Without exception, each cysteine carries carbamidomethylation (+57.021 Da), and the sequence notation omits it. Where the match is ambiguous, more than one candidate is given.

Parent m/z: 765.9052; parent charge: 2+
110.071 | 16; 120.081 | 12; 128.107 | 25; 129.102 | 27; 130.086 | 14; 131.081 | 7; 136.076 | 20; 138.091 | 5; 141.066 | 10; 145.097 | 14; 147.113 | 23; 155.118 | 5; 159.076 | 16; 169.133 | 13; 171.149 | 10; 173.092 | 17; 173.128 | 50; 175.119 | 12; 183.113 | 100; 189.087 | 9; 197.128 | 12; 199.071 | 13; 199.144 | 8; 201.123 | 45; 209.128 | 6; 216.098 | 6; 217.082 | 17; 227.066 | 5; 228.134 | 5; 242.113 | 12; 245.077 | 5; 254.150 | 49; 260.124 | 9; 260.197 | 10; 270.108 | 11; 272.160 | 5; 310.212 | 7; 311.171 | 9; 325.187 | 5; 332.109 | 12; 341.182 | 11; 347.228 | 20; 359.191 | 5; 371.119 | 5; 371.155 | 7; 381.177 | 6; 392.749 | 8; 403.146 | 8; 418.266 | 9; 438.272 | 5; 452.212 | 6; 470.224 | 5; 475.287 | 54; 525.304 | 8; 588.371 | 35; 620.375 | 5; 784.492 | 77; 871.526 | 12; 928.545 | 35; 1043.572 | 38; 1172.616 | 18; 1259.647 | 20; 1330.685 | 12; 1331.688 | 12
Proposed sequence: VTASEDGSPVIGASIK
Confidence in the match: confident, 99%
Not ruled out: none found
Molecular formula: C65H111N17O25; Calculated monoisotopic mass: 1529.7937 Da; Precursor mass error: +1.4 ppm; Matched intensity: 83%; Bond coverage: 13 of 15; Measured neutral mass: 1529.796 Da; Residues the ladder does not order: V1-T2, P9-V10
Peak assignments: 129.10 y1-18, 130.09 y1-17, 131.08 internal-AS-28, 141.07 internal-AS-18, 145.10 internal-TA-28, 147.11 y1, 159.08 internal-AS, 169.13 internal-PV-28, 173.09 internal-TA, 173.13 a2, 183.11 b2-18, 189.09 internal-SE-28, 197.13 internal-PV, 199.07 internal-SE-18, 201.12 b2, 216.10 internal-GAS, 217.08 internal-SE, 227.07 internal-ED-18, 242.11 internal-GSP, 245.08 internal-ED, 254.15 b3-18, 260.12 internal-TAS, 260.20 y2, 272.16 b3, 310.21 internal-PVI, 332.11 internal-SED, 341.18 b4-18, 347.23 y3, 359.19 b4, 392.75 y8^2+, 403.15 internal-ASED, 418.27 y4, 438.27 internal-PVIGA, 470.22 b5-18, 475.29 y5, 525.30 internal-PVIGAS, 588.37 y6, 784.49 y8, 871.53 y9, 928.55 y10, 1043.57 y11, 1172.62 y12, 1259.65 y13, 1330.69 y14, 1331.69 y14 isotope

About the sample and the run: Proteins were subjected to digestion with trypsin. Acquisition details: instrument Q Exactive, fragmentation HCD.